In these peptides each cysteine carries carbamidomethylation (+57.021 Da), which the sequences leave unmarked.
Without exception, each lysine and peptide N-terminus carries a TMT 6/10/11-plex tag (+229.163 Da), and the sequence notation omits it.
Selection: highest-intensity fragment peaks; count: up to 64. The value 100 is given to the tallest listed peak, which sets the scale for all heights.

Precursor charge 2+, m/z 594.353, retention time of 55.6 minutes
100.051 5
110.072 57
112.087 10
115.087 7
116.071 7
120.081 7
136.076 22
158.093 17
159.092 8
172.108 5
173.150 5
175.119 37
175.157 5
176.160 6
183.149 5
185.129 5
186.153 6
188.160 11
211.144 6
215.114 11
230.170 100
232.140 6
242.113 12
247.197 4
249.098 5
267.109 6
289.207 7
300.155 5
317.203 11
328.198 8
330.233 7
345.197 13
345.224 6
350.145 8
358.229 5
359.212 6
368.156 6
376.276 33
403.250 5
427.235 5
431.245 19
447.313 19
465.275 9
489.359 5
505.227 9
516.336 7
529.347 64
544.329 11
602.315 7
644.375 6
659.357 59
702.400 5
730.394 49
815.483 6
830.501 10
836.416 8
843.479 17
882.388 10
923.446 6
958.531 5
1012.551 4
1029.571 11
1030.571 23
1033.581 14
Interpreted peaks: 175.119: y1+; 232.140: y2+; 345.224: y3+; 529.347: y5+; 644.375: y6+; 317.203: b1+; 431.245: b2+; 544.329: b3+; 659.357: b4+; 730.394: b5+; 843.479: b6+; 158.093: y1-NH3+; 215.114: y2-NH3+; 328.198: y3-NH3+; 289.207: a1+; 403.250: a2+; 516.336: a3+; 702.400: a5+; 815.483: a6+; 300.155: internal IDA; 112.087: immonium R-NH3; 230.170: tag ion
Best candidate: SNIDALLGR (near certain, 99%)
Modified residues: only the fixed ones | Monoisotopic mass: 1186.6873 Da | Explained intensity: 53% | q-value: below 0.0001 | From protein: RNA-binding protein Raly (Raly, Q64012) | Protein's organism: Mus musculus

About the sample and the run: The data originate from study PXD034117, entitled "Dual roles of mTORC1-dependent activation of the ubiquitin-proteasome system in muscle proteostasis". Sample: Mus musculus. Sample conditions: material: skeletal muscle. The peptides result from digestion with trypsin. The data come from Q Exactive HF.